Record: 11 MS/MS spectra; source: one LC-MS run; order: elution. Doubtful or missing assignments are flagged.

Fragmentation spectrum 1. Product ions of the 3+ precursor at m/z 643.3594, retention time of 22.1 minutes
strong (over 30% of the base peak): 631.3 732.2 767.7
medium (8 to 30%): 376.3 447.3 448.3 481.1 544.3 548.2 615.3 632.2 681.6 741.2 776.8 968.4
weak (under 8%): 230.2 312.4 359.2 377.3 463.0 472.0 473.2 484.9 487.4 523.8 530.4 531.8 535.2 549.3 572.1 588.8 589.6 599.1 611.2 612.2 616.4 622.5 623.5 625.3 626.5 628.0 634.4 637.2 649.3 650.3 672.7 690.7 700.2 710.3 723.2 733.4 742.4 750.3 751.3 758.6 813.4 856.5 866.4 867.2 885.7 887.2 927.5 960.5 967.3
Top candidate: (tmt)-M(ox)ASPAYTPLTTTAK(tmt) with an M+1 precursor, probability 0.99
Cleavages seen: 7 of 13 | Protein: Liprin-beta-2 (Ppfibp2, O35711)
Fragment annotation: y(1) 376.3, y(2) 447.3, y(7)++ 481.1, b(8)-H2O++ 523.8, y(3) 548.2, y(3) 13C 549.3, b(4)-NH3 615.3, b(4)-NH3 13C 616.4, b(10)-H2O++ or y(4)-H2O 631.3, y(4) 649.3, b(11)-H2O++ 681.6, b(12)++ 741.2, y(5) 750.3, y(5) 13C 751.3, b(13)++ 776.8, b(6) 866.4, b(7) 967.3

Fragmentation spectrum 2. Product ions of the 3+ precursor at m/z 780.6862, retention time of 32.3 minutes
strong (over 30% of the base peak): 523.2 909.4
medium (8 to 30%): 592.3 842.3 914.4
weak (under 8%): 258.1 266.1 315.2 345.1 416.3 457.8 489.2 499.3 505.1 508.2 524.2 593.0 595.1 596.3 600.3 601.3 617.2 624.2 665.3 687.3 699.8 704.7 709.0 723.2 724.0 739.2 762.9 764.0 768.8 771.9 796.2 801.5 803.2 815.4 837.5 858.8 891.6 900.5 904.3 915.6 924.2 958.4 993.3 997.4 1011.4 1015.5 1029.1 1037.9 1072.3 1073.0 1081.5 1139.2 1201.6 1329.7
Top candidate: (tmt)-GVDVSQVTWQSQGDTPC(cam)SC(cam), probability 0.99
Error: +0.3 ppm | Cleavages seen: 12 of 18 | Protein: Ketohexokinase (Khk, P97328) | Termini: one end was not made by the enzyme
Fragment annotation: b(8)++ 508.2, y(4) 523.2, y(4) 13C 524.2, b(9)-H2O++ 592.3, b(4) 600.3, b(4) 13C 601.3, y(5) 624.2, b(10)++ 665.3, b(11)++ 709.0, y(7) 796.2, b(13)++ 801.5, b(6) 815.4, b(14)++ 858.8, b(15)-H2O++ 900.5, b(15)++ 909.4, b(7) 914.4, y(9)-H2O 993.3, y(9) 1011.4, b(8) 1015.5, b(17)-H2O++ 1029.1, b(17)++ 1037.9, y(10) 1139.2, b(9) 1201.6, b(10) 1329.7

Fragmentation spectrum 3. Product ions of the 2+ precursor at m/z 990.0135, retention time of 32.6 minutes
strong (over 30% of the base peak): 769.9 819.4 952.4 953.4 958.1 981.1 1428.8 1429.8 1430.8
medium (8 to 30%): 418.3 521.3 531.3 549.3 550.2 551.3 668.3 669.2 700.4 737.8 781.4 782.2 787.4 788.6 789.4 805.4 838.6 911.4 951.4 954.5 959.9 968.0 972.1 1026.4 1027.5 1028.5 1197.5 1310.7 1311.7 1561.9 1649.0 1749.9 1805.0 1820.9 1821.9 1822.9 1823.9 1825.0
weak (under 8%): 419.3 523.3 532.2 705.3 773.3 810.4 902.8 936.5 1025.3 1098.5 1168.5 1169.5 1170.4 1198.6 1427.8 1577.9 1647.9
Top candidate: (tmt)-TSMPYTDAVIHEVQR with an M+3 precursor, probability 0.55
Fragment annotation: b(2) 418.3, a(3) 521.3, y(4) or b(3)-H2O 531.3, b(3) 549.3, y(5) 668.3, y(12)-H2O++ 705.3, y(6) 781.4, y(8) 951.4, b(7) 1025.3

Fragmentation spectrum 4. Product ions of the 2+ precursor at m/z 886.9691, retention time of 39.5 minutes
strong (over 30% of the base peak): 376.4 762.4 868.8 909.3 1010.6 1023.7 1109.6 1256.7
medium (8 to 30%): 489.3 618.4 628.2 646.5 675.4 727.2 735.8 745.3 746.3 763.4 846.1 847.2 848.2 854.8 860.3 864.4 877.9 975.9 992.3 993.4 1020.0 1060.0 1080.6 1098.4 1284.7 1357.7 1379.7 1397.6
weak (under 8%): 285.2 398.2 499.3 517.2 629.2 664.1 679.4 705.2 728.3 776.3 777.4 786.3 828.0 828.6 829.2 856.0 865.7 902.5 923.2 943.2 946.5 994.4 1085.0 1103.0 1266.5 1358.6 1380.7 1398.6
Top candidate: NSTLTFVTM(ox)SGELK(tmt), probability 0.99
Error: +0.4 ppm | Cleavages seen: 11 of 13
Fragment annotation: b(3)-H2O 285.2, y(1) 376.4, b(4)-H2O 398.2, y(2) 489.3, b(5)-H2O 499.3, b(5) 517.2, y(3) 618.4, y(4) 675.4, y(10)++ 679.4, b(7)-H2O 745.3, y(5) 762.4, y(12)-H2O++ 777.4, y(12)++ 786.3, b(8) 864.4, parent-H2O++ 877.9, y(6) 909.3, b(9)-H2O 993.4, y(7) 1010.6, b(10) 1098.4, y(8) 1109.6, y(9) 1256.7, b(12)-H2O 1266.5, b(12) 1284.7, y(10) 1357.7, y(10) 13C 1358.6, b(13)-H2O 1379.7, b(13) 1397.6, b(13) 13C 1398.6

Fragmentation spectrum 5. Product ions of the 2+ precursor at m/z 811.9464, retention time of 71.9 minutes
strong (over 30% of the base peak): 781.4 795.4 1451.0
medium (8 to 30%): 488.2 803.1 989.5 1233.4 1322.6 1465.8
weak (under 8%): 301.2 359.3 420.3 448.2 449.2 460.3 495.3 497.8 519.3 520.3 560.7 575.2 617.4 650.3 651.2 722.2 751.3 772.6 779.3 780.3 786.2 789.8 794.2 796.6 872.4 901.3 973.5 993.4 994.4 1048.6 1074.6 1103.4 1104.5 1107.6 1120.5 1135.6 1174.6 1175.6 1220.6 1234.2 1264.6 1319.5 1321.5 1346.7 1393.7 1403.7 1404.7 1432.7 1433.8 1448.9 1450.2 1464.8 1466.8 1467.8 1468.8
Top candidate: (tmt)-AFAMTNQ(deam)ILVER, probability 0.65 / (tmt)-AFAMTN(deam)QILVER, probability 0.25
Too few site-determining ions to place the modification firmly.
Protein: Carbamoyl-phosphate synthase [ammonia], mitochondrial (Cps1, Q8C196)
Fragment annotation (top candidate): b(1) 301.2, b(2) 448.2, b(3) 519.3, b(3) 13C 520.3, b(4) 650.3, b(4) 13C 651.2, b(5) 751.3, parent-H2O++ 803.1, y(7) 872.4, y(8) 973.5, b(7) 994.4, y(9) 1104.5, b(8) 1107.6, y(10) 1175.6, b(9) 1220.6, b(10) 1319.5, y(11) 1322.6

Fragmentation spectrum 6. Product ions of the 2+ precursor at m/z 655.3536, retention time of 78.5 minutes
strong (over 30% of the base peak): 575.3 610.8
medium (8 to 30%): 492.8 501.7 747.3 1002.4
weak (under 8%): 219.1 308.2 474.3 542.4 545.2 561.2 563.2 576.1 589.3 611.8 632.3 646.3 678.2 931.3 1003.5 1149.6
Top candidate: (tmt)-AFLADPSAFAA, probability 0.99
Error: +0.7 ppm | Cleavages seen: 6 of 10 | Protein: Large ribosomal subunit protein uL10 (Rplp0, P14869) | Termini: one end was not made by the enzyme
Fragment annotation: y(3) 308.2, y(6)-H2O 545.2, b(3) 561.2, y(6) 563.2, b(4) 632.3, parent-H2O++ 646.3, y(7) 678.2, b(5) 747.3, b(7) 931.3, b(8) 1002.4, b(8) 13C 1003.5, b(9) 1149.6

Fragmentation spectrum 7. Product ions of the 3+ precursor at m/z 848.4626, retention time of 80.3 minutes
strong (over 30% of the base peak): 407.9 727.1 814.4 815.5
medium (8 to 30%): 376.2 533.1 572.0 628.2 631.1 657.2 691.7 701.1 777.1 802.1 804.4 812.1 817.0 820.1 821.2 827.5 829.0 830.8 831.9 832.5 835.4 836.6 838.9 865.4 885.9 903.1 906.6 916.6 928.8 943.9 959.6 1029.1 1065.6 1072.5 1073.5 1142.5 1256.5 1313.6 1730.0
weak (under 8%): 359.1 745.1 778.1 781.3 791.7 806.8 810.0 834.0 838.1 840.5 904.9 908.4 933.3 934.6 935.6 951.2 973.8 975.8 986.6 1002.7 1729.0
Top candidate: (tmt)-QELTLTQVLGSAEEPPEDK(tmt) with an M+1 precursor, probability 0.90
Cleavages seen: 5 of 18 | Protein: DNA repair endonuclease XPF (Ercc4, Q9QZD4)
Fragment annotation: y(1) 376.2, y(5)++ or b(5)++ 407.9, b(9)++ 628.2, b(10)++ 657.2, y(11)++ or b(4) 701.1, b(12)-H2O++ 727.1, y(5) or b(5) 814.4, y(14)++ or b(14)++ 865.4, y(7) 1072.5, y(7) 13C 1073.5, b(8) 1142.5

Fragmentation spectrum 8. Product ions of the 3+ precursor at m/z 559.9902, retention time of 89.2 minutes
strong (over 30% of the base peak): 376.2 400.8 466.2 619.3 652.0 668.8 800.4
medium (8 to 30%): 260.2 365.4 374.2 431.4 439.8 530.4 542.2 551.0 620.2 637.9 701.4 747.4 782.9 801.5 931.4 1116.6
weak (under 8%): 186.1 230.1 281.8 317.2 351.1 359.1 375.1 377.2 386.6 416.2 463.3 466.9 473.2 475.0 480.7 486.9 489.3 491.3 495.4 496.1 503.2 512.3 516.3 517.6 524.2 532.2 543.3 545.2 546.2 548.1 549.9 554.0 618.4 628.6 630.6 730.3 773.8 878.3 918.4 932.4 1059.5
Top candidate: (tmt)-NFPLVMQGWK(tmt), probability 0.99
Error: +0.6 ppm | Cleavages seen: 7 of 9 | Protein: Aldehyde dehydrogenase X, mitochondrial (Aldh1b1, Q9CZS1) | Termini: one end was not made by the enzyme
Fragment annotation: y(1)-NH3 359.1, y(4)++ 374.2, y(1) 376.2, y(1) 13C 377.2, b(5)++ 400.8, y(5)-NH3++ 431.4, y(5)++ 439.8, a(2) 463.3, b(6)++ 466.2, b(2)-H2O 473.2, y(6)++ 489.3, b(2) 491.3, b(7)++ 530.4, y(3) 619.3, y(3) 13C 620.2, b(9)++ 652.0, b(4) 701.4, y(4)-NH3 730.3, y(4) 747.4, b(5) 800.4, b(5) 13C 801.5, y(5) 878.3, b(6) 931.4, b(6) 13C 932.4, b(7) 1059.5, b(8) 1116.6

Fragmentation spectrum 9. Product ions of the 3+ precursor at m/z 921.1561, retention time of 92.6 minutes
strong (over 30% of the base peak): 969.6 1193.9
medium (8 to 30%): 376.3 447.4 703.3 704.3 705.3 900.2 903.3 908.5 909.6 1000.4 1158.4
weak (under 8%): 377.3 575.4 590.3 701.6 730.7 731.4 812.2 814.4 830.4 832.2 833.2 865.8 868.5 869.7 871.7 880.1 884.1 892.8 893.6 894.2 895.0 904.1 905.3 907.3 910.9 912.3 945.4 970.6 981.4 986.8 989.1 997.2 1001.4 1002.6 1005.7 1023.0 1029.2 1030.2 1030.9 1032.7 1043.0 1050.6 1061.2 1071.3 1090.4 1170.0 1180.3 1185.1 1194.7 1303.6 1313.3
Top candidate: (tmt)-TC(cam)VIPSISENELQDLEQQAK(tmt) with an M+1 precursor, probability 0.85
Cleavages seen: 6 of 19 | Protein: Bifunctional 3'-5' exonuclease/ATP-dependent helicase WRN (Wrn, O09053)
Fragment annotation: y(1) 376.3, y(1) 13C 377.3, y(2) 447.4, y(3) 575.4, b(3) 590.3, y(4) or b(4) 703.3, y(5)-H2O 814.4, b(14)++ 908.5, y(6) 945.4, b(7) 1000.4, b(7) 13C 1001.4

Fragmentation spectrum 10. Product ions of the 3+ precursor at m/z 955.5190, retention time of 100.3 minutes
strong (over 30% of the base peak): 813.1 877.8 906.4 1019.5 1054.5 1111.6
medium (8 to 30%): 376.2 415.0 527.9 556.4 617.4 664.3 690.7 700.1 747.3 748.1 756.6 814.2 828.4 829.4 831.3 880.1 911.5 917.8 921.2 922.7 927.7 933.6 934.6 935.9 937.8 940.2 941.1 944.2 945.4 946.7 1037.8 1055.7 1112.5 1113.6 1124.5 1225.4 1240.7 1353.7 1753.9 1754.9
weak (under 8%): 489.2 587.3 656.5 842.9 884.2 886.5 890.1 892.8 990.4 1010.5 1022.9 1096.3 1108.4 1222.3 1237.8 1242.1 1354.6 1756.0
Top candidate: (tmt)-YRDAAVMAFGSILEGPEPNQLK(tmt), probability 0.99
Error: +1.5 ppm | Cleavages seen: 11 of 21 | Protein: Importin subunit beta-1 (Kpnb1, P70168)
Fragment annotation: y(1) 376.2, y(5)++ 415.0, y(2) 489.2, y(7)++ 527.9, y(8)++ 556.4, y(3) 617.4, b(10)++ 656.5, b(3) 664.3, b(11)-H2O++ 690.7, b(11)++ 700.1, b(12)-H2O++ 747.3, b(12)++ 756.6, b(13)++ 813.1, y(5) 828.4, y(5) 13C 829.4, b(14)++ 877.8, b(15)++ 906.4, b(16)-H2O++ 945.4, b(17)++ or b(7)-NH3 1019.5, y(7) 1054.5, y(7) 13C 1055.7, y(8) 1111.6, y(8) 13C 1112.5, b(19)++ 1124.5, y(9) 1240.7, y(10) 1353.7, y(10) 13C 1354.6, b(14) 1753.9, b(14) 13C 1754.9

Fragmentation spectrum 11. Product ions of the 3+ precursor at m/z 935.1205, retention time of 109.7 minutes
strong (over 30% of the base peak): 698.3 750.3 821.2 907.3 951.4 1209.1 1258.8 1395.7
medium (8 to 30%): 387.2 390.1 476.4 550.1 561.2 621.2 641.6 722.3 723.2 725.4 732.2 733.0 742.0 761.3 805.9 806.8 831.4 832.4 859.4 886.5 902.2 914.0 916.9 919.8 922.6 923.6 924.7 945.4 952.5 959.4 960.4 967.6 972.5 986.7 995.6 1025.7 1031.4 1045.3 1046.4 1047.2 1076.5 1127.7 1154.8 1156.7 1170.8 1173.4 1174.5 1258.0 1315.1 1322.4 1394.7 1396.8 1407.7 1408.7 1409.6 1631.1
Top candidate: (tmt)-SPFYN(deam)LSDQISFQC(cam)YDGYVLR with an M+1 precursor, probability 0.55 / (tmt)-SPFYNLSDQISFQC(cam)YDGYVLR with an M+2 precursor, probability 0.10 / (tmt)-SPFYNLSDQ(deam)ISFQC(cam)YDGYVLR with an M+1 precursor, probability 0.05
The 1 Da shift has two readings: isotope or deamidation.
Fragment annotation (top candidate): y(3) 387.2, y(4) 550.1, b(3) 561.2, b(10)++ 698.3, y(6) 722.3, y(6) 13C 723.2, b(11)-H2O++ 733.0, b(11)++ 742.0, y(12)++ 761.3, b(14)++ 959.4, y(8) 1045.3, y(9) 1173.4, b(19)++ 1258.0, b(10) 1395.7, b(10) 13C 1396.8, y(11) 1407.7, y(11) 13C 1408.7

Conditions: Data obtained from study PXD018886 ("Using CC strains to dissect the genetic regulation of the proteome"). Sample organism: Mus musculus. Sample conditions: material: liver; strain: Collaborative Cross inbred strains (mixed); mixed: 10 Collaborative Cross mice of both sexes plus pooled reference channel. Enzymatic digestion was performed using trypsin. Fragmentation by CID; spectra measured on Orbitrap Fusion Lumos. The fragment scans are low resolution (about ±0.5 m/z).